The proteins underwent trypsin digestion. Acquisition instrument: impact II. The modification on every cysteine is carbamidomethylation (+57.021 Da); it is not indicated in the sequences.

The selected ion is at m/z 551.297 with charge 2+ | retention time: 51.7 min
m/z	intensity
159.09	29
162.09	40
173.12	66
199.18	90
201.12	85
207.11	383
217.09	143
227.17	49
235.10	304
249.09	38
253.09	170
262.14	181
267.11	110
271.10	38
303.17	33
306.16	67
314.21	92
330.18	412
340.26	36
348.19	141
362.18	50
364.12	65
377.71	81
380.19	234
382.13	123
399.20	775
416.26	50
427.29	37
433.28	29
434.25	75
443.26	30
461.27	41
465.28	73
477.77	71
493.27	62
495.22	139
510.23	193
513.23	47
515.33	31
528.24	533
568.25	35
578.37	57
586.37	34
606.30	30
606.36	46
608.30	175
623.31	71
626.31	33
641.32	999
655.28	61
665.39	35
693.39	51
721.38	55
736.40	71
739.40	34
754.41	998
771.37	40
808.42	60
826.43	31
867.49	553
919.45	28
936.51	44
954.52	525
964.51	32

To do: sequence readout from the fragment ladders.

A neutral mass of 1100.579 Da follows from the precursor at m/z 551.297 with charge 2+.

The y-ion series, read from the C-terminus, with a start of 19.018 (water plus a proton):
y2 262.14: +243.12 = possibly D + K, or R + S (order not shown)
y3 399.20: +137.06 = H
y4 528.24: +129.04 = E
y5 641.32: +113.08 = L/I
y6 754.41: +113.09 = L/I
y7 867.49: +113.08 = L/I
y8 954.52: +87.03 = S
Taking the last y ion from MH+ leaves 147.07 = F

b ions read from the N-terminal end; the starting point is a proton (1.007):
b2 235.10: +234.09 = possibly A + Y, or F + S, or H + P (order not shown)
b3 348.19: +113.09 = L/I
b4 461.27: +113.08 = L/I

Sequence with mass gaps: FSLLLEH<243.12>. I and L are not distinguished.

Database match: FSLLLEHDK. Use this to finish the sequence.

DK accounts for the 243.12 gap (calc. 243.122).
Total: 1100.587 Da calculated, 1100.579 Da from the precursor.

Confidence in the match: 0.99
Identified fragments: 262.14: y2, 399.20: y3, 528.24: y4, 641.32: y5, 754.41: y6, 377.71: y6²⁺, 867.49: y7, 434.25: y7²⁺, 954.52: y8, 477.77: y8²⁺, 235.10: b2, 348.19: b3, 461.27: b4, 510.23: y4-H2O, 623.31: y5-H2O, 736.40: y6-H2O, 936.51: y8-H2O, 217.09: b2-H2O, 330.18: b3-H2O, 443.26: b4-H2O, 207.11: a2, 433.28: a4, 267.11: internal EH, 314.21: internal SLL, 382.13: internal EHD, 427.29: internal SLLL, 493.27: internal LLEH, 495.22: internal LEHD